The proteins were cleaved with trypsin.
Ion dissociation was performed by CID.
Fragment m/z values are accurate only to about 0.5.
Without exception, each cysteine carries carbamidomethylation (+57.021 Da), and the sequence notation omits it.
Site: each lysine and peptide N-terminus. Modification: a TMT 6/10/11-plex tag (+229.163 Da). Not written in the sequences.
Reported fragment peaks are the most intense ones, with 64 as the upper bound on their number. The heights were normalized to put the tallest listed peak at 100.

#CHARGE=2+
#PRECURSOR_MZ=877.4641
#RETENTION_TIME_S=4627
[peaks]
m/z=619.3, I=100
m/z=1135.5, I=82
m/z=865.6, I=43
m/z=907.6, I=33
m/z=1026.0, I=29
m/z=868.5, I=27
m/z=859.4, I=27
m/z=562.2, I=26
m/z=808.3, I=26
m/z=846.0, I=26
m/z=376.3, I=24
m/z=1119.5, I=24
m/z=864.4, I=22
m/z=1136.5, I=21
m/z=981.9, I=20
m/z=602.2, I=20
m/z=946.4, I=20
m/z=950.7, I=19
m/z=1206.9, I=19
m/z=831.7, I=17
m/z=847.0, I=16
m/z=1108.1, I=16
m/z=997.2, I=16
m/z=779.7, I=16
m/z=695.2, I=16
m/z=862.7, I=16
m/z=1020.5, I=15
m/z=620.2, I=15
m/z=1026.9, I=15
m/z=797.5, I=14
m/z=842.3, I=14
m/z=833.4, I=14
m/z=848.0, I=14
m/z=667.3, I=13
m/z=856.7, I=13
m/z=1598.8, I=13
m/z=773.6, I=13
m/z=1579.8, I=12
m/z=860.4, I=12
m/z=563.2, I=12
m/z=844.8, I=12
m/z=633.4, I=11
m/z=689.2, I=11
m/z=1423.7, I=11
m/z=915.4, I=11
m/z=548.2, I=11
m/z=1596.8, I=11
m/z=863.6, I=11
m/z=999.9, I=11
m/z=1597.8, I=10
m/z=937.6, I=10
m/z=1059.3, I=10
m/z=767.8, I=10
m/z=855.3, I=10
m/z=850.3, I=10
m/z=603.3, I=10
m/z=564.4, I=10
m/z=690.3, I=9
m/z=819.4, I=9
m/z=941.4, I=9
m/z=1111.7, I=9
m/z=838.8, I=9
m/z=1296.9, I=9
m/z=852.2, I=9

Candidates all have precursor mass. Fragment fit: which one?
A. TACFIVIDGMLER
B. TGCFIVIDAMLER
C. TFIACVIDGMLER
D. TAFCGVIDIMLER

B; TGCFIVIDAMLER. Totals of matched b and y ions: 6 for A, 13 for B, 5 for C and 6 for D.

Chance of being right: 0.99
Fragment matches: 619.3 (y5), 946.4 (y8), 1059.3 (y9), 1423.7 (y12), 695.2 (b4), 808.3 (b5), 907.6 (b6), 1020.5 (b7), 1135.5 (b8), 1579.8 (b12), 602.2 (y5-NH3), 667.3 (a4), 548.2 (y4 or b3), 868.5 (precursor-H2O(2+)), 603.3 (y5-NH3 13C), 620.2 (y5 13C), 1136.5 (b8 13C)